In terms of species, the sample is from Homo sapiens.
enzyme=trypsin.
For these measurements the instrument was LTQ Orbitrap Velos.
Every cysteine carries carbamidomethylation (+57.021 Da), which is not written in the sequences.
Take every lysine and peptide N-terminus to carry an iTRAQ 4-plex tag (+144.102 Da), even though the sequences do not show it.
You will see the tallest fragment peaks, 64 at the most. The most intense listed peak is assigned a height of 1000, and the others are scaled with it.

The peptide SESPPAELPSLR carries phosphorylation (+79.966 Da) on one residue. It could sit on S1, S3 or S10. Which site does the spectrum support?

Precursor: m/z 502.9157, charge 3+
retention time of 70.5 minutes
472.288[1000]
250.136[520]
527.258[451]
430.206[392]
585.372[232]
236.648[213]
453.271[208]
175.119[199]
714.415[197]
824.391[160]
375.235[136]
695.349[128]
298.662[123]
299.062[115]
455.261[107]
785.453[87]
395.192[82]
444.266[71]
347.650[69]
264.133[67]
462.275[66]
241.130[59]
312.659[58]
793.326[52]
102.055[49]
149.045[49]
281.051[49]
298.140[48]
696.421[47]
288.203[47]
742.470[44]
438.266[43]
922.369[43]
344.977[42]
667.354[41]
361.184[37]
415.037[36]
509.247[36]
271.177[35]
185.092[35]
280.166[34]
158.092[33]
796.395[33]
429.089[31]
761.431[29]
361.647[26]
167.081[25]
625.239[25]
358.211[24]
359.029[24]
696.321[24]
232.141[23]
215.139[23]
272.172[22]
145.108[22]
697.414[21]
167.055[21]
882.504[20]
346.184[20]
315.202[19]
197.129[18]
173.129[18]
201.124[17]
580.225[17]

Putting the modification on S3 matches b(1) at 232.141 and b(2) at 361.184; putting it on S1 does not. The signal assigned to y(4)^2 at 236.648, y(4) at 472.288 and y(5) at 585.372 is compatible with S3 and not with S10. Modification site S3, peptide SES(+79.97)PPAELPSLR.

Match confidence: firm, 99%
Peaks accounted for: y(1) = 175.119 | y(2) = 288.203 | y(3) = 375.235 | y(4) = 472.288 | y(4)^2 = 236.648 | y(5) = 585.372 | y(6) = 714.415 | y(7) = 785.453 | y(8) = 882.504 | b(1) = 232.141 | b(2) = 361.184 | b(4) = 625.239 | b(6) = 793.326 | b(7) = 922.369 | y(1)-NH3 = 158.092 | y(2)-NH3 = 271.177 | y(3)-NH3 = 358.211 | y(4)-NH3 = 455.261 | b(3)-H3PO4 = 430.206 | b(4)-H3PO4 = 527.258 | b(6)-H3PO4 = 695.349 | b(7)-H3PO4 = 824.391 | int(PS-H2O) = 167.081 | int(SL-CO) = 173.129 | int(PS) = 185.092 | int(SL) = 201.124 | int(PAE) = 298.140 | int(PPAE) = 395.192 | immonium E = 102.055 | tag ion = 145.108